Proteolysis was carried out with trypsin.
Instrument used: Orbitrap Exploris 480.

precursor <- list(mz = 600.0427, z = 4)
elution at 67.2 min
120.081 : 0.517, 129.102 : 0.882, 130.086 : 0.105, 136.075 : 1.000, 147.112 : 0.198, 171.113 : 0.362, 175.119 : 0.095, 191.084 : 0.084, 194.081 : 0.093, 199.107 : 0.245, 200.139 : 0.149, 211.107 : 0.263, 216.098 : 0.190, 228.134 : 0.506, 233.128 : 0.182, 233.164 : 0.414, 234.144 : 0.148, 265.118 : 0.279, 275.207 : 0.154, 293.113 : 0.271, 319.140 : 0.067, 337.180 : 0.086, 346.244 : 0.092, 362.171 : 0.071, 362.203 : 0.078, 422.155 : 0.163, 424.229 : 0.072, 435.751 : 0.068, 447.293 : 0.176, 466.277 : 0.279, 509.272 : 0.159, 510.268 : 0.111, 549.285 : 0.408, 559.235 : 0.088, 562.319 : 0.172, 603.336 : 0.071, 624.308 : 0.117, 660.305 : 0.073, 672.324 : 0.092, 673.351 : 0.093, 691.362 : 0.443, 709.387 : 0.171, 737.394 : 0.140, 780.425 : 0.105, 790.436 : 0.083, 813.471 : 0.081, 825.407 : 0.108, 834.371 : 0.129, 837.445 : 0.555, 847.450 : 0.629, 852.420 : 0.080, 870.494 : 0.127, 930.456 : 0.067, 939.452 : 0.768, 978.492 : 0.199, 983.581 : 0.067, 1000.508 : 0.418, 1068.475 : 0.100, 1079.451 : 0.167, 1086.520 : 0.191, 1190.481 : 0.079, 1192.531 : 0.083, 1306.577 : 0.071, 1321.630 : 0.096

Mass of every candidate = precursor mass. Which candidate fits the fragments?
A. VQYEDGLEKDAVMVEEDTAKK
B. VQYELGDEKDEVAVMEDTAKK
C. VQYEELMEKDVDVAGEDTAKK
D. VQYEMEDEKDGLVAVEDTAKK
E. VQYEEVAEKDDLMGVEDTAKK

E
Tally of matched b and y ions: 8 for A, 9 for B, 9 for C, 9 for D and 15 for E.

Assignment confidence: secure, 99%
Fragment assignments: 129.102 -> y1-18, 130.086 -> y1-17, 136.075 -> imm Y, 147.112 -> y1, 171.113 -> VA internal, 200.139 -> a2, 211.107 -> b2-17, 228.134 -> b2, 265.118 -> YE-28 internal, 275.207 -> y2, 293.113 -> YE internal, 337.180 -> y6-18(2+), 346.244 -> y3, 422.155 -> YEE internal, 424.229 -> y8(2+), 447.293 -> y4, 562.319 -> y5, 673.351 -> y6-18, 691.362 -> y6, 790.436 -> y7, 825.407 -> y15(2+), 847.450 -> y8, 930.456 -> y17-18(2+), 939.452 -> y17(2+), 978.492 -> y9, 1306.577 -> b11, 1321.630 -> y12
Apparently also in the isolation window: TPYGASIFQSK/2 at m/z 599.81, with 199.107 -> b2, 234.144 -> y2, 362.171 -> b3, 362.203 -> y3, 509.272 -> y4, 709.387 -> y6, 780.425 -> y7, 837.445 -> y8, 1000.508 -> y9